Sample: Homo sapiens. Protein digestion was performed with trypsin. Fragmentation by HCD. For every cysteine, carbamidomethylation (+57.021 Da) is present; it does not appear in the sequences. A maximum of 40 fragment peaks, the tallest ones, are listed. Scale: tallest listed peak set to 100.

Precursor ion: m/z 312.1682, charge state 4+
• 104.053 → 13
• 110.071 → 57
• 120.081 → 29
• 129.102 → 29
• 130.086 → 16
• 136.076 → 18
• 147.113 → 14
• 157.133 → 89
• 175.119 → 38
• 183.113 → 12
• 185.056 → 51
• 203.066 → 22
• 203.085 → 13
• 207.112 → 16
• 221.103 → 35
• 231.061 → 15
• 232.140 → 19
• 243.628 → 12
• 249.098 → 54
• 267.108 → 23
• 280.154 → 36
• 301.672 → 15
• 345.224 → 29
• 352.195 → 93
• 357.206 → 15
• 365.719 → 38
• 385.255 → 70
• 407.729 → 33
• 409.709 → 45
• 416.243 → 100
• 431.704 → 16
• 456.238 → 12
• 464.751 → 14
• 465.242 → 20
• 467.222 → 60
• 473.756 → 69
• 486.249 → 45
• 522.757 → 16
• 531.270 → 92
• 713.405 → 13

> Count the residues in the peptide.
11 residues.

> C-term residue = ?
Residue: lysine (K).

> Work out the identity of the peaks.
y1 +K at 147.11 | y6²⁺ at 365.72 | y7²⁺ +T at 416.24 | y8²⁺ +D at 473.76 | y9²⁺ +D at 531.27 | y1-H2O at 129.10 | y1-NH3 at 130.09 | y6-NH3 at 713.41 | y6-NH3²⁺ at 357.21 | y7-NH3²⁺ at 407.73 | y8-H2O²⁺ at 464.75 | y8-NH3²⁺ at 465.24 | y9-NH3²⁺ at 522.76 | a2 at 157.13

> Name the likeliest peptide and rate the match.
ALDDTARERAK
P(correct): 99%

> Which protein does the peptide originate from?
Lamin-B1 (LMNB1, P20700), residues 92 to 102.

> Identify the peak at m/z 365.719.
Ion y6²⁺ is the peak at m/z 365.719: the last 6 residues (ARERAK), charge 2+.

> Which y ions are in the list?
y1, y6, y7, y8 and y9.